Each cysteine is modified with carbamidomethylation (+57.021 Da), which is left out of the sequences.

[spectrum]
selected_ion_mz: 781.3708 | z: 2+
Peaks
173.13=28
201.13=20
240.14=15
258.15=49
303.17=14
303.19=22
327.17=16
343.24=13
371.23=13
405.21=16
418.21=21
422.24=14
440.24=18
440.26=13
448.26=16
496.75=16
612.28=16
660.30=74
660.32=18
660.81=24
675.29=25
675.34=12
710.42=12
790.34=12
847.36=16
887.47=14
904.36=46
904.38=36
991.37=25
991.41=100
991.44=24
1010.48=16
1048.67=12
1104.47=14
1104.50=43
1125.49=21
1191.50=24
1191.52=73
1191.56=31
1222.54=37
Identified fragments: y4 at 418.21, y7 +DQE at 790.34, y8 +G at 847.36, y9 +G at 904.38, y10 +S at 991.41, y11 +L at 1104.50, y12 +S at 1191.52, b2 +SL at 201.13, b3 +G at 258.15, b4 +L at 371.23, b10 at 887.47, b3-H2O at 240.14, b5-H2O at 440.24, a2 at 173.13, a4 at 343.24
Leading candidate: SLGLSLSGGDQEDAGR
Match probability: 99%
Modified residues: none; Elemental formula: C62H104N20O27; Mass error: -7.0 ppm; Intensity explained: 46%; Bond coverage: 10 of 15; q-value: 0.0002; Protein: N-acetyl-D-glucosamine kinase (NAGK, Q9UJ70); Neutral mass: 1560.727 Da; Stretches of unproven order: S1-L2, Q11-E12, D13-R16

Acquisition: Source organism: Homo sapiens. Cleaved with trypsin. The spectra were recorded on TripleTOF 5600.